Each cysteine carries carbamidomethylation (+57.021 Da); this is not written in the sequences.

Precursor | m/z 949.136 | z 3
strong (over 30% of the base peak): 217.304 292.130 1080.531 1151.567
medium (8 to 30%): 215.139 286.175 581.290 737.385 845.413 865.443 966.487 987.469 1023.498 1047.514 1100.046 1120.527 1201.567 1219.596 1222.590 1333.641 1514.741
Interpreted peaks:
- 215.139: b2
- 286.175: b3
- 292.130: int QY
- 581.290: y5
- 737.385: y7
- 865.443: y9
- 966.487: y10
- 1023.498: y11
- 1080.531: y12
- 1120.527: b12
- 1151.567: y13
- 1201.567: b13-H2O
- 1219.596: b13
- 1222.590: y14
- 1333.641: y15-NH3
Peptide: TIAAAQYASGADVIYQAAGGTGAGVFSEAK
Posterior probability: 90%
Modified residues: none; Molecular formula: C125H193N33O43; Matched intensity: 75%; Backbone bonds with an ion: 12 of 29; Protein: BMP family protein (lpp, Q4U3W7); Location: 211-240; Taxon: Streptococcus mutans; Observed mass: 2844.386 Da; Stretches of unproven order: T1-I2, A4-D12, I14-Q16, G22-A23, G24-V25, F26-K30

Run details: The specimen is from Streptococcus mutans serotype C. The sample: material: cytoplasmic membrane; medium: Terleckyj defined medium; genotype: srtA deletion. Digestion: trypsin. Spectra from Q Exactive HF.